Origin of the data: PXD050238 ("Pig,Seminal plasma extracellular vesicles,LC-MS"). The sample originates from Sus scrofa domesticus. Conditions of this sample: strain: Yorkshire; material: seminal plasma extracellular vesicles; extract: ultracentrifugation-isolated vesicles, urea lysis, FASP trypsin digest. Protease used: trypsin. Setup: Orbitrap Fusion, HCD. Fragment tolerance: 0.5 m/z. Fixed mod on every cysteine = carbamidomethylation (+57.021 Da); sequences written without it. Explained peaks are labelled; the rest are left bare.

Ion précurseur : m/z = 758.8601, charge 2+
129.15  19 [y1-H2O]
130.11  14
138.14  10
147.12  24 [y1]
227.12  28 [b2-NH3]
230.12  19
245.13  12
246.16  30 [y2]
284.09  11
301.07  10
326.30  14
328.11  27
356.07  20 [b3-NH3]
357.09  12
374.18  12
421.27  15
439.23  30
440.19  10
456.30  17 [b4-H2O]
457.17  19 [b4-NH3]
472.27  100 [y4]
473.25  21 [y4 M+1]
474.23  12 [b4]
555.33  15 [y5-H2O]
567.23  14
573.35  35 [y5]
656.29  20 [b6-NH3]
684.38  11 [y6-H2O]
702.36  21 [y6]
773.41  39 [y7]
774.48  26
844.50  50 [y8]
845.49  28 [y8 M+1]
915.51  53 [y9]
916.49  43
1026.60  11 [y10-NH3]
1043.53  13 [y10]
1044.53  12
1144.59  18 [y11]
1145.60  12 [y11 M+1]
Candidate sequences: {"ENETQAAAETPEVK": 0.99}
Modified residues: none
Theoretical neutral mass: 1515.7053 Da
Share of listed intensity explained: 68%
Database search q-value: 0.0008
Protein: Brain abundant membrane attached signal protein 1 (BASP1, A0A8D0PSH7)
Location: 39-52
Taxon: Sus scrofa
Residues the ladder does not order: E1-E3, P11-E12